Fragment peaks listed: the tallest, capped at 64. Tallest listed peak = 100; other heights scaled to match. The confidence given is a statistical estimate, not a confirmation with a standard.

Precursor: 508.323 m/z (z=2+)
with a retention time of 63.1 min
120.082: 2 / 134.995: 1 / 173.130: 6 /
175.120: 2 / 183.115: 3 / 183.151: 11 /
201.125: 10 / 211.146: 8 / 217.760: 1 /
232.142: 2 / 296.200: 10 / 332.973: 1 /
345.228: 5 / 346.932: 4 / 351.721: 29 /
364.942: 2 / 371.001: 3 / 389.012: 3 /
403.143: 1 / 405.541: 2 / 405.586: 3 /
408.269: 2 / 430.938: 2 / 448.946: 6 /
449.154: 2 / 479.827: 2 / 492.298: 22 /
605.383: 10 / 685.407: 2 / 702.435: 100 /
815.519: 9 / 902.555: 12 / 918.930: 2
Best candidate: LSLPLFLGR, probability 0.99
Mods: none
Calculated monoisotopic mass: 1014.6226 Da
Cleavages seen: 8 of 8
Species: Homo sapiens
Order taken from the database: none
Peak annotations: 175.120 y1+; 232.142 y2+; 345.228 y3+; 492.298 y4+; 605.383 y5+; 702.435 y6+; 351.721 y6++; 815.519 y7+; 408.269 y7++; 902.555 y8+; 201.125 b2+; 685.407 y6-NH3+; 183.115 b2-H2O+; 296.200 b3-H2O+; 173.130 a2+; 183.151 int. LP-CO; 211.146 int. LP; 120.082 imm F

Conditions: The specimen is from Homo sapiens. Fragmentation was done with HCD.